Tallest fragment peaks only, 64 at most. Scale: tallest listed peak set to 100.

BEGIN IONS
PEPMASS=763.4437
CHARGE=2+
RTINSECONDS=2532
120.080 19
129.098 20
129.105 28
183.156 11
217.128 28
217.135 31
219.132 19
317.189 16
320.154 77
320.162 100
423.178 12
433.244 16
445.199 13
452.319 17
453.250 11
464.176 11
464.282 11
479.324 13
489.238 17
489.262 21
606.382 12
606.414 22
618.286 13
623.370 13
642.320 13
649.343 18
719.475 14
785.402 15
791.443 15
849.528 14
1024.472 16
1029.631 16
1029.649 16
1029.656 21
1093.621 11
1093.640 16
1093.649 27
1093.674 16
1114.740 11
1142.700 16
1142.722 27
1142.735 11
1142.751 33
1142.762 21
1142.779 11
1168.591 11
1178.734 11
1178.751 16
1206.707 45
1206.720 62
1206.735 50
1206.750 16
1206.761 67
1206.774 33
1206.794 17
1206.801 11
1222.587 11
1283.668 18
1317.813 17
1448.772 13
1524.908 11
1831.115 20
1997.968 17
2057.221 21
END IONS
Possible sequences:
#1 KPLPGIIM[Oxidation]GGILPFG | 0.60
Marked peaks:
120.080  imm. F
320.162  y3
433.244  y4
719.475  b7
1029.649  b11-64
1093.640  b11
1142.722  b12-64
1178.734  a12
1206.735  b12

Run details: Species: Homo sapiens. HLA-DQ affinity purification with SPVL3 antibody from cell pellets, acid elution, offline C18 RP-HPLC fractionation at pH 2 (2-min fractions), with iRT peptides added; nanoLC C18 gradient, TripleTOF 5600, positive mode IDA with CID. Conditions of this sample: run type: fraction series; strain: IHW09043; material: HLA-homozygous B lymphoblastoid cells; medium: RPMI with 15% fetal bovine serum and sodium pyruvate; extract: HLA-DQ-bound peptides (SPVL3 antibody affinity eluate); fraction: RP-HPLC fraction 26. These peptides were analyzed without prior protease digestion. Tandem mass spectra were obtained on TripleTOF 5600.